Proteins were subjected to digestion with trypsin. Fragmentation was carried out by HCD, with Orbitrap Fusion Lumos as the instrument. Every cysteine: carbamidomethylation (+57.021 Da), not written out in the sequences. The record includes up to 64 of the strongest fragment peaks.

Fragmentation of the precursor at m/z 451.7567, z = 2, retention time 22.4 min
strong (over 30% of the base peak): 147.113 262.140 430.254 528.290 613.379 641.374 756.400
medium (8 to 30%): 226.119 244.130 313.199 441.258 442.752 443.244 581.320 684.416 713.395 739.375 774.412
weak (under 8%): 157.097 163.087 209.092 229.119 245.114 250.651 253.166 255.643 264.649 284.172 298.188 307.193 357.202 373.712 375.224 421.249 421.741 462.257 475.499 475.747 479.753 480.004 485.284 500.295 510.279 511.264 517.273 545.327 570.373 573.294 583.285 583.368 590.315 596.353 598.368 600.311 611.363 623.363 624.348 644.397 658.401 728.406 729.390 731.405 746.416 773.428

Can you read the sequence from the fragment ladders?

The precursor sits at m/z 451.7567 with charge 2+, so the neutral mass is 901.499 Da.

Take water plus a proton (19.018) as the start and read the y series from the C-terminus:
y1 147.113: +128.095 = K
y2 262.140: +115.027 = D
y3 375.224: +113.084 = L/I
y4 462.257: +87.033 = S
y5 590.315: +128.058 = Q
y6 746.416: +156.101 = R
Beyond the last y ion, up to the whole peptide (MH+): 156.09 = a gap that could be R, or G + V

Series: b; read from: N-terminus; start: a proton (1.007):
b? 157.097: +156.090 = a gap that could be R, or G + V
b? 313.199: +156.102 = R
b? 441.258: +128.059 = Q
b? 528.290: +87.032 = S
b? 641.374: +113.084 = L/I
b? 756.400: +115.026 = D
Gap between the last b ion and the whole peptide (MH+, less water): 128.10 = K

These singly charged ions give only part of the sequence: (156.090 Da)RQSLDK. Each L may be isoleucine.

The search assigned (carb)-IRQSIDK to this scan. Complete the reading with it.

- (carb)-I: calculated 156.090, observed 156.090
Total: 901.498 Da calculated, 901.499 Da from the precursor.

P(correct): 90%
Peaks accounted for:
| m/z | ion |
|---|---|
| 756.400 | b6 |
| 641.374 | b5 |
| 262.140 | y2 |
| 613.379 | a5 |
| 528.290 | b4 |
| 147.113 | y1 |
| 443.244 | precursor-NH3²⁺ |
| 442.752 | precursor-H2O²⁺ |
| 313.199 | b2 |
| 441.258 | b3 |
| 739.375 | b6-NH3 |
| 244.130 | y2-H2O |
| 245.114 | y2-NH3 |
| 510.279 | b4-H2O |
| 746.416 | y6 |
| 729.390 | y6-NH3 |
| 500.295 | a4 |
| 590.315 | y5 |
| 485.284 | internal RQSI |
| 624.348 | b5-NH3 |
| 462.257 | y4 |
| 511.264 | b4-NH3 |
| 373.712 | y6²⁺ |
| 264.649 | b4²⁺ |
| 375.224 | y3 |
| 255.643 | b4-H2O²⁺ |
| 573.294 | y5-NH3 |
| 157.097 | b1 |
| 623.363 | b5-H2O |
| 229.119 | internal ID |
| 728.406 | y6-H2O |